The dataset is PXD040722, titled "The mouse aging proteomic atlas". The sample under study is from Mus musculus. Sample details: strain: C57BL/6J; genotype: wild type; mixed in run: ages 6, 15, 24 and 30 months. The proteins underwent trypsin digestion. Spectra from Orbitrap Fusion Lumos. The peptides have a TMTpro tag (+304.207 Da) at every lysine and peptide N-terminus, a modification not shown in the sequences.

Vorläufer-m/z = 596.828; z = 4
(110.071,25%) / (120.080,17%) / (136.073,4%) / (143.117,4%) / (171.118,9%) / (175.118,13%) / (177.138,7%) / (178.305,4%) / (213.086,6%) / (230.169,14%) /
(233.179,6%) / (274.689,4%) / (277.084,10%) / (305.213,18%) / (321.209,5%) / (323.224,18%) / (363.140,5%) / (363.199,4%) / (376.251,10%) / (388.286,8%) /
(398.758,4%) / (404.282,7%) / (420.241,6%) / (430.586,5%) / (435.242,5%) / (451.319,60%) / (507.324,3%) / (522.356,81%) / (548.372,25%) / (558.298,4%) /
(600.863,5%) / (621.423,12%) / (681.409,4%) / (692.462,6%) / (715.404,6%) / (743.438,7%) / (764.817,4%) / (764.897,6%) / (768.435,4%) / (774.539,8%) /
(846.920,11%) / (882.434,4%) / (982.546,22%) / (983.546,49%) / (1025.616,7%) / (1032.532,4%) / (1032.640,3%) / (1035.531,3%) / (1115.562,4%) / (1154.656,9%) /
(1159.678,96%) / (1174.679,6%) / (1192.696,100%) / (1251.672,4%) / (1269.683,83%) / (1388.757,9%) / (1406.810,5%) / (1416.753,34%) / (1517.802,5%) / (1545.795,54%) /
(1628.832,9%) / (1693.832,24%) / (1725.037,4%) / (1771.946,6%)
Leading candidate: RVHVTQEDFEM(ox)AVAK
Confidence in the match: almost certain
PTMs: oxidation on M11 | Calculated mass: 2383.2815 Da | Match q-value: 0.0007 | From protein: 26S proteasome regulatory subunit 8 (Psmc5, P62196) | Location: 375-389 | Stretches of unproven order: R1-V4, T5-Q6
Fragment assignments:
1269.683 → b8
522.356 → y2
451.319 → y1
1545.795 → b10
1416.753 → b9
110.071 → imm(H)
305.213 → whole tag
120.080 → imm(F)
621.423 → y3
846.920 → b11++
277.084 → int(EM(ox))
1388.757 → a9
1628.832 → b11-CH4SO
1154.656 → b7
1025.616 → b6
692.462 → y4
1517.802 → a10
1251.672 → b8-H2O
882.434 → b12++
398.758 → b4++